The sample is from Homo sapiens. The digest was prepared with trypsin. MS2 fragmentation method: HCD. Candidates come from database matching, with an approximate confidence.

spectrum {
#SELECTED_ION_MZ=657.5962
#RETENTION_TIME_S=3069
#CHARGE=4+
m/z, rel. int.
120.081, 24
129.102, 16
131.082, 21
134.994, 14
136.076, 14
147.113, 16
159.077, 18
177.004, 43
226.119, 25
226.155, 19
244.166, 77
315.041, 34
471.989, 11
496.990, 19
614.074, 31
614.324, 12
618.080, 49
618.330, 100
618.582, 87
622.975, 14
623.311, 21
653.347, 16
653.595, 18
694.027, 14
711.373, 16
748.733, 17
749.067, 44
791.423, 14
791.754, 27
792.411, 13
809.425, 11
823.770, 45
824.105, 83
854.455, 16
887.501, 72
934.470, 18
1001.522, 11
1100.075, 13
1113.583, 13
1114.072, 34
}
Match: GTPQIQRVMTMMIRDHEVLFPK - possible
Measured neutral mass: 2626.356 Da
Fragment matches: 147.113 is y1, 244.166 is y2, 748.733 is y18^3, 791.423 is y19^3, 823.770 is y20^3, 618.080 is y20^4, 159.077 is b2, 129.102 is y1-H2O, 226.155 is y2-H2O, 1113.583 is y18-H2O^2, 131.082 is a2, 653.347 is precursor-NH3^4, 120.081 is immonium F, 618.330 is y20^4+i, 618.582 is y20^4+2i, 653.595 is precursor-NH3^4+i, 749.067 is y18^3+i, 791.754 is y19^3+i, 824.105 is y20^3+i